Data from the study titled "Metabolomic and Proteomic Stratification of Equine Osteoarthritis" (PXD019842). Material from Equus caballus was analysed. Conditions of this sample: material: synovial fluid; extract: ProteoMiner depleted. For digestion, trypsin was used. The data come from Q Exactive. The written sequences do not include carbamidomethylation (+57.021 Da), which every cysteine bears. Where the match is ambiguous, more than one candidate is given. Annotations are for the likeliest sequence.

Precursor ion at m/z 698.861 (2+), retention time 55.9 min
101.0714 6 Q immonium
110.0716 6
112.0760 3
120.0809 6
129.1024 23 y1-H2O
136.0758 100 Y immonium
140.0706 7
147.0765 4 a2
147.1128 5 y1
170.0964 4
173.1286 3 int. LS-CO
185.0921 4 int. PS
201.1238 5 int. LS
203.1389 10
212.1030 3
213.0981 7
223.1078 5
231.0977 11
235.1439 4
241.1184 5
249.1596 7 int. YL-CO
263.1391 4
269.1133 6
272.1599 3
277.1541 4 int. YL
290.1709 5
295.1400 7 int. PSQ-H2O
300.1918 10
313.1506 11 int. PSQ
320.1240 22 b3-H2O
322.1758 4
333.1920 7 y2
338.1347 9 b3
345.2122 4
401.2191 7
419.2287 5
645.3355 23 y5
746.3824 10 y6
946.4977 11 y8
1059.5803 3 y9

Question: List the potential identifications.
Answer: SSYLSLTPSQWK
Reliability: 0.99
Alternative assignments: nothing close

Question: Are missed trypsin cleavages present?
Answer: Missed sites: 0.